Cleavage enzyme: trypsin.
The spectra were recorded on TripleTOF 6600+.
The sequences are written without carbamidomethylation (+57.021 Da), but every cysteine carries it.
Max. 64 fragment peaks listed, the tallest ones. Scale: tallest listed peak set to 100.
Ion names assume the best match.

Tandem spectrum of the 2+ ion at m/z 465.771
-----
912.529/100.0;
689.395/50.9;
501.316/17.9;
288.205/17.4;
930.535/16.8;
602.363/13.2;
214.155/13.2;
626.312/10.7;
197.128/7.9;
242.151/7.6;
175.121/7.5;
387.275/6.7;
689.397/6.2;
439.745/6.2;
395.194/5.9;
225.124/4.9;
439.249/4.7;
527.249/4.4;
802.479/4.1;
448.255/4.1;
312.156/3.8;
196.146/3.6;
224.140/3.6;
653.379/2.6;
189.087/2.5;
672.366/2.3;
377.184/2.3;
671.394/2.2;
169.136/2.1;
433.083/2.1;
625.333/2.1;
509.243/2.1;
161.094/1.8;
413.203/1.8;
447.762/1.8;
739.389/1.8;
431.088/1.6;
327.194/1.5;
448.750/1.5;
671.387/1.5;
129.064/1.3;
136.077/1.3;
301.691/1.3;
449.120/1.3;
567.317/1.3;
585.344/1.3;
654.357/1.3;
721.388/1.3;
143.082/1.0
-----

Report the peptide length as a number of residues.
It contains 8 residues.

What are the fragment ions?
{"689.395": "y6", "501.316": "y4", "288.205": "y2", "930.535": "parent", "602.363": "y5", "214.155": "a2", "626.312": "b6-NH3", "242.151": "b2", "175.121": "y1", "387.275": "y3", "225.124": "b2-NH3", "527.249": "b5-NH3", "802.479": "y7", "312.156": "b3-NH3", "224.140": "b2-H2O", "189.087": "int. ST", "672.366": "y6-NH3", "625.333": "b6-H2O", "161.094": "int. ST-CO", "413.203": "b4-NH3", "739.389": "b7-NH3", "671.387": "y6-H2O", "585.344": "y5-NH3"}

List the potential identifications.
QLSTNVIR - high, 99%